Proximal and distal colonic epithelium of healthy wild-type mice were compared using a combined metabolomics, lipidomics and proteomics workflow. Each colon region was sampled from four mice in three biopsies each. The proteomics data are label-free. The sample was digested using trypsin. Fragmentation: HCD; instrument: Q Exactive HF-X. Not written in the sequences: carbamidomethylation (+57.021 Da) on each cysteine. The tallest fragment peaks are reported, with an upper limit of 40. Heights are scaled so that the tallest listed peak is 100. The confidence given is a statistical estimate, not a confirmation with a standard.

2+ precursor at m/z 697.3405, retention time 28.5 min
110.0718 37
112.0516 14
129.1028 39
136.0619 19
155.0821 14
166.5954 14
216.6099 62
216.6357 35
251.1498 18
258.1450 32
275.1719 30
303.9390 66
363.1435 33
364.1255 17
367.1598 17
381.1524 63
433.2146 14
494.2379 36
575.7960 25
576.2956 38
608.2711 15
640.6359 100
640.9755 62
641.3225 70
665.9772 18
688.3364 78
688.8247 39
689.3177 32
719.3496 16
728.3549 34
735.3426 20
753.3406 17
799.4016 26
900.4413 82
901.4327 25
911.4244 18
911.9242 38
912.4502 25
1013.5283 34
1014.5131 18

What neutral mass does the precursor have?
Neutral mass: 1392.666 Da; formula: (m/z − 1.00728) × 2.

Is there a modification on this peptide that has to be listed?
No, there is none to report.

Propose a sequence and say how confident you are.
#1 ENHLTASPGPDQK | 99%

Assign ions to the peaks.
275.1719 (y2); 641.3225 (y6); 728.3549 (y7); 799.4016 (y8); 900.4413 (y9); 1013.5283 (y10); 575.7960 (y11^2); 381.1524 (b3); 494.2379 (b4); 753.3406 (b7); 129.1028 (y1-H2O); 258.1450 (y2-NH3); 363.1435 (b3-H2O); 364.1255 (b3-NH3); 735.3426 (b7-H2O); 688.3364 (p-H2O^2); 688.8247 (p-NH3^2); 155.0821 (PG internal); 251.1498 (HL internal); 367.1598 (PGPD internal); 110.0718 (Imm-H)